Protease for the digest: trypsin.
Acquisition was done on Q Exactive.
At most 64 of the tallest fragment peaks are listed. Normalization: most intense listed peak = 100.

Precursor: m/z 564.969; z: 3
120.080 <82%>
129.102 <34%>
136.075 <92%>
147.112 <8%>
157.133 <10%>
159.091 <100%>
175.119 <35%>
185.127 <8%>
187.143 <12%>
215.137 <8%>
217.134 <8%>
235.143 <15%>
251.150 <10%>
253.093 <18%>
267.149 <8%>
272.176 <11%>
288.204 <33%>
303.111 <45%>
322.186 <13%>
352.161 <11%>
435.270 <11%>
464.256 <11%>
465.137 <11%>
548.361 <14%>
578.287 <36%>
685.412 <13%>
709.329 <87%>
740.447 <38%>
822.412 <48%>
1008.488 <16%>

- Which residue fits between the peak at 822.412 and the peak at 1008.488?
  The distance between the peaks is 186.076, which fits the residue mass of tryptophan (W), 186.079.

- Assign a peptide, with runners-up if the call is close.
  LAHLIHWIMNTTSR, 0.99

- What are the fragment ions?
  175.119 -> y1, 578.287 -> y5, 709.329 -> y6, 822.412 -> y7, 1008.488 -> y8, 185.127 -> b2, 322.186 -> b3, 435.270 -> b4, 685.412 -> b6, 157.133 -> a2, 251.150 -> int. HL, 159.091 -> immonium W

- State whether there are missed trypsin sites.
  No.